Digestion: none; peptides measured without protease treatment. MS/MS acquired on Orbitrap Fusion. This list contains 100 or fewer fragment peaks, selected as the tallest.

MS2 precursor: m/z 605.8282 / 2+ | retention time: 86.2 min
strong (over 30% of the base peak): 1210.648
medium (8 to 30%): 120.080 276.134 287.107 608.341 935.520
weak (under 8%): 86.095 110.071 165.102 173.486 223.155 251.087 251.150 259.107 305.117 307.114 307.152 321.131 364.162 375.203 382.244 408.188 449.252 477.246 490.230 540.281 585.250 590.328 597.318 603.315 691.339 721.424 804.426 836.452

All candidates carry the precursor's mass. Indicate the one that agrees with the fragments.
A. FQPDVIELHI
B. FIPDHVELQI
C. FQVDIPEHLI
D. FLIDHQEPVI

Final answer: C, FQVDIPEHLI.

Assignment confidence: 0.99
Peak identities:
| m/z | ion |
|---|---|
| 86.095 | immonium L/I |
| 110.071 | immonium H |
| 120.080 | immonium F |
| 259.107 | b2-NH3 |
| 276.134 | b2 |
| 364.162 | internal PEH |
| 375.203 | b3 |
| 382.244 | y3 |
| 477.246 | internal IPEH |
| 490.230 | b4 |
| 540.281 | b9++ |
| 590.328 | y5-H2O |
| 597.318 | parent-NH3++ |
| 603.315 | b5 |
| 608.341 | y5 |
| 721.424 | y6 |
| 836.452 | y7 |
| 935.520 | y8 |
| 1210.648 | parent |